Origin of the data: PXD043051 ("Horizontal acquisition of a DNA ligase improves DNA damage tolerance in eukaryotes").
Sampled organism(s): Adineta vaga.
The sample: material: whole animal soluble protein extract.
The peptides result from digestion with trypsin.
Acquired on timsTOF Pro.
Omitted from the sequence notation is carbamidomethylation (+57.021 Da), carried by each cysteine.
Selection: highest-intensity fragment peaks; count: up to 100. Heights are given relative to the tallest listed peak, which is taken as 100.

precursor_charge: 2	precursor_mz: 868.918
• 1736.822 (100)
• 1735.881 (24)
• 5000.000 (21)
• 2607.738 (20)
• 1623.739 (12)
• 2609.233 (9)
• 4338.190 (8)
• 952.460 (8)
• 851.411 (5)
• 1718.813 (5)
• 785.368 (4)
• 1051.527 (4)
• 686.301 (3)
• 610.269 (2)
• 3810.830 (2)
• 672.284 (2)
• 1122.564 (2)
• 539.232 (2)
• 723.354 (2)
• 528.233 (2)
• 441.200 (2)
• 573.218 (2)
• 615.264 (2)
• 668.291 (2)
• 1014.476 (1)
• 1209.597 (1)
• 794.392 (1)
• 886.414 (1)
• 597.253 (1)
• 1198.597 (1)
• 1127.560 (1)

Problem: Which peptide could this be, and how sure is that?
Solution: LPDDSSAVTGALACTMK
Estimated probability: 99%

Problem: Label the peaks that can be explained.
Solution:
y4 539.232
y5 610.269
y6 723.354
y7 794.392
y8 851.411
y9 952.460
y10 1051.527
y11 1122.564
y12 1209.597
y16 1623.739
b4 441.200
b5 528.233
b6 615.264
b7 686.301
b8 785.368
b9 886.414
b11 1014.476
b12 1127.560
b13 1198.597
b6-H2O 597.253
b7-H2O 668.291
precursor 1736.822
int. PDDSSA 573.218